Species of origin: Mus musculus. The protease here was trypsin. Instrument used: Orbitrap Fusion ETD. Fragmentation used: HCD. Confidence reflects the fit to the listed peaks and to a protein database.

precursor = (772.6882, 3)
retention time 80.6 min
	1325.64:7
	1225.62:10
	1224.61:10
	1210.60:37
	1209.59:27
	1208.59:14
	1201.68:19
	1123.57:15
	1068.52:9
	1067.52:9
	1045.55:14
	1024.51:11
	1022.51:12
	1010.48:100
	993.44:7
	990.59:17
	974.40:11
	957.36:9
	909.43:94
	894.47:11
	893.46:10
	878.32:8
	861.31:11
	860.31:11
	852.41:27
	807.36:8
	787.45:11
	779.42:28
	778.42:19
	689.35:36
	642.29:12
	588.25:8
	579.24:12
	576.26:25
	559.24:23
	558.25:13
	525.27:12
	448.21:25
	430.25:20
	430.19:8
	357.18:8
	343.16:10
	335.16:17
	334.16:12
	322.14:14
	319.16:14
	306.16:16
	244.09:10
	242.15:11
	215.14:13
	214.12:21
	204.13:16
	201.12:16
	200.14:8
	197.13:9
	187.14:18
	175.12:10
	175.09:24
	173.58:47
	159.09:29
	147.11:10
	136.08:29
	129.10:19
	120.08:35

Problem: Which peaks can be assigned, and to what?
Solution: 129.10 y1-H2O; 136.08 Y immonium; 147.11 y1; 187.14 internal LT-CO; 197.13 internal LT-H2O; 201.12 internal SL; 204.13 y2; 214.12 b2; 215.14 internal LT; 242.15 internal LQ; 244.09 internal NE; 319.16 y3; 322.14 internal TGY; 343.16 b3; 430.19 y4-H2O; 448.21 y4; 558.25 y5-H2O; 559.24 y5-NH3; 576.26 y5; 642.29 b6; 689.35 y6; 852.41 y7; 860.31 b8-H2O; 861.31 b8-H2O M+1; 878.32 b8; 909.43 y8; 993.44 y9-NH3; 1010.48 y9; 1123.57 y10; 1224.61 y11; 1225.62 y11 M+1

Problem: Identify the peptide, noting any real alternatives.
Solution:
1) VNENGQC(mmts)SLTTITGYLQEDGK (prob. 0.99)

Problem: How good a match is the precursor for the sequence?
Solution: Theoretical m/z = 772.6876, thus error = +0.8 ppm.

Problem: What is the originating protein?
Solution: Odorant-binding protein 1a (Obp1a, Q9D3H2), residues 63 to 83.

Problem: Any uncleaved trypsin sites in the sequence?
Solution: No, none.

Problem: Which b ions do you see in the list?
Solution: b2, b3, b6 and b8.